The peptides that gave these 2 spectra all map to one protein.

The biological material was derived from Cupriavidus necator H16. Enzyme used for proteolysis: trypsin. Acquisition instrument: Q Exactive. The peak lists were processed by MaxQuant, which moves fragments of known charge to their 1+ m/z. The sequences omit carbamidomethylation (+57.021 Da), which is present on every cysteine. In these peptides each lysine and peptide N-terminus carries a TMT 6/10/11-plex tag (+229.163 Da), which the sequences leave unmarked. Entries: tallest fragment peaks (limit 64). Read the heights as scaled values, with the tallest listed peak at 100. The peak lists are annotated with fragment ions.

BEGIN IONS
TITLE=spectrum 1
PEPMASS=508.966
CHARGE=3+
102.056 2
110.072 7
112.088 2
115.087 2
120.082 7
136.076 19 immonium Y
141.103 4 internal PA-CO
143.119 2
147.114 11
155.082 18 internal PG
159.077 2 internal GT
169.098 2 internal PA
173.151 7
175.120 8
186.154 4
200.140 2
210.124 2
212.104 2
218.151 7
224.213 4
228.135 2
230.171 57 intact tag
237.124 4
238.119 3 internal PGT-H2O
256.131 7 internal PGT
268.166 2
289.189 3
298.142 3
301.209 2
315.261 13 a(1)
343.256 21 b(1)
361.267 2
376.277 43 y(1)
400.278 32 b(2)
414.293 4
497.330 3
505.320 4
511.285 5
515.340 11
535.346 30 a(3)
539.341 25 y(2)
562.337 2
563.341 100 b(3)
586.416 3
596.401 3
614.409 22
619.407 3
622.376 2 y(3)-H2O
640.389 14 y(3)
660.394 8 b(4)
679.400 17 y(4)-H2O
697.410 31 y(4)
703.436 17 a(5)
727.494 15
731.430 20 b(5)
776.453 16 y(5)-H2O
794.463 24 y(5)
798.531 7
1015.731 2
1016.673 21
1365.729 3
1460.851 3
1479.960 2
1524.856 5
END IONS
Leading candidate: LGYPAPGTYK - 0.99

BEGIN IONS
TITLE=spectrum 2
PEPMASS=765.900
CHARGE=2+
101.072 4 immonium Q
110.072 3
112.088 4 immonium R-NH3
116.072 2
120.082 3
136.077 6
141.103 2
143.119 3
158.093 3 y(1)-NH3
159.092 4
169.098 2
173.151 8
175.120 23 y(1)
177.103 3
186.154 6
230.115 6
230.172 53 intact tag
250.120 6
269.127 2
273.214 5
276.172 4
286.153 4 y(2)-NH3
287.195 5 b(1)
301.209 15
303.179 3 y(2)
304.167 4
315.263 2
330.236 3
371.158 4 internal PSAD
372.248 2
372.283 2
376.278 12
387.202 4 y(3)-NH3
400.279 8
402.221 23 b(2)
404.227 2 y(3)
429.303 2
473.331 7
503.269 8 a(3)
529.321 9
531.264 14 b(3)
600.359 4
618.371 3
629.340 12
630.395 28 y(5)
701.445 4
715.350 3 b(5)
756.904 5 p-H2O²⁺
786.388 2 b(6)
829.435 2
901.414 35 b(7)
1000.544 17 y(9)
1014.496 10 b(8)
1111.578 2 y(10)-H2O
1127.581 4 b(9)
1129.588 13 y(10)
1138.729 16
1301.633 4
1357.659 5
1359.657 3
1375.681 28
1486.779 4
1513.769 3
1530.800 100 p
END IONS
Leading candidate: GDEPSADLLTQR - 0.99

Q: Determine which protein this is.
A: DNA starvation/stationary phase protection protein (H16_A3108, Q0K738).

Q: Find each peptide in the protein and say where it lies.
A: LGYPAPGTYK (79-88), GDEPSADLLTQR (134-145).

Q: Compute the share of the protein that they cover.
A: Coverage by residue: 22 of 161 (14%).